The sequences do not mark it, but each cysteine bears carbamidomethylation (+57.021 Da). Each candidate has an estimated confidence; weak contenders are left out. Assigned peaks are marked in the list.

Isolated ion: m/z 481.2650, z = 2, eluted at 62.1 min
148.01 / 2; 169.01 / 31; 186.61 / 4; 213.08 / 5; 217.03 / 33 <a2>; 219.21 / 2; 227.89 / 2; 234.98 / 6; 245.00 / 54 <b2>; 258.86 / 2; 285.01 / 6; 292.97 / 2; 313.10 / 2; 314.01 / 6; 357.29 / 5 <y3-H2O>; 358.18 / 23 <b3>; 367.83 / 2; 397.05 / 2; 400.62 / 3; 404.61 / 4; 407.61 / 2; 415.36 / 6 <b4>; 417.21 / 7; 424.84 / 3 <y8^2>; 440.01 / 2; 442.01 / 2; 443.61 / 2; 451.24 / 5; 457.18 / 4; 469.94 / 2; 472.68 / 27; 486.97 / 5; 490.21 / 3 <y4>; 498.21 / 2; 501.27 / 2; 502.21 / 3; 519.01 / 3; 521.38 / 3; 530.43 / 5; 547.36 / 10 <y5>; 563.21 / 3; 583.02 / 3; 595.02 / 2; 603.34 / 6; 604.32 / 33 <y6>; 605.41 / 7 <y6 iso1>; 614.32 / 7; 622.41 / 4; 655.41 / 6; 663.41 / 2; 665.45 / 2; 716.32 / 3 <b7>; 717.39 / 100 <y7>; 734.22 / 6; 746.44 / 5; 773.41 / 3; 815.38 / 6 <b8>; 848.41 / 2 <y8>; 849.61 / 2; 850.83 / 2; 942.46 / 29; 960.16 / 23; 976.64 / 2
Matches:
1. LMIGGDEVK, probability 0.99
Modifications: none
Elemental formula: C41H72N10O14S
Matched intensity: 52%
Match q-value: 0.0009
From protein: Bifunctional protein FolD (folD, A0A975GM66)
Observed mass: 960.515 Da
Order taken from the database: D6-E7

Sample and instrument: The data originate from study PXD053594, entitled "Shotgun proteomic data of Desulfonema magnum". The sample material stems from Desulfonema magnum str. Montpellier. Recorded for this sample: material: cells; medium: 4-hydroxybenzoate; extract: whole-cell lysate, in-solution tryptic digest (shotgun). Digestion protease: trypsin. Acquisition was done on Bruker Daltonics amaZon series. Fragments were measured at unit resolution, so match them within 0.5 m/z.